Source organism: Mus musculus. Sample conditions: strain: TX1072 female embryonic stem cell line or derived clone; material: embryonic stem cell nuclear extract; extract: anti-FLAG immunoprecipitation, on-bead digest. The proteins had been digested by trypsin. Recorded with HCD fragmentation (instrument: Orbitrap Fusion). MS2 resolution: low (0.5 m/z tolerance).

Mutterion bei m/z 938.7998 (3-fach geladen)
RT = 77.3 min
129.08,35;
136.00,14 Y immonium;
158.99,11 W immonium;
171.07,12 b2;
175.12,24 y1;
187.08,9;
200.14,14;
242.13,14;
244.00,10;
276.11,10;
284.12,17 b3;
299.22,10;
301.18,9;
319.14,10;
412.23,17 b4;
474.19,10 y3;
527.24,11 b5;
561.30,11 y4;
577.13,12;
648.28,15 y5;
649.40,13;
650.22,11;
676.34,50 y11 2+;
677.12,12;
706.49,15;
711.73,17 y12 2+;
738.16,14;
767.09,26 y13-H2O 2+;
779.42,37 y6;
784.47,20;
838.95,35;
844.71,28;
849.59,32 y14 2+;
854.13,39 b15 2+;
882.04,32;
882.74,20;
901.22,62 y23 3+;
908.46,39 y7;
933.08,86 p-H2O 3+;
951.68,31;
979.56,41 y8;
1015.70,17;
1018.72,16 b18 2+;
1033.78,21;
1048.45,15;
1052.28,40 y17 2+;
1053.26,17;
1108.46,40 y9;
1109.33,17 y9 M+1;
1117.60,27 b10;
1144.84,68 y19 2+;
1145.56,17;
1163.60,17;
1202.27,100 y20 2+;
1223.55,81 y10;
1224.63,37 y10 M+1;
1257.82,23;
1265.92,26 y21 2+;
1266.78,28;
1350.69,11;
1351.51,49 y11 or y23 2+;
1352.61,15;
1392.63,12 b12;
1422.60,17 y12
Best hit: LGLQDGKEYLFQAKDEAEMSSWLR (0.99)
PTMs: none | Precursor error: +2.9 ppm | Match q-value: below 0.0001 | From protein: Spectrin beta chain (Sptbn2, Q68FG2) | Species: Mus musculus | Order not fixed by the main ion series: G6-K7, E8-L10, F11-Q12, W22-L23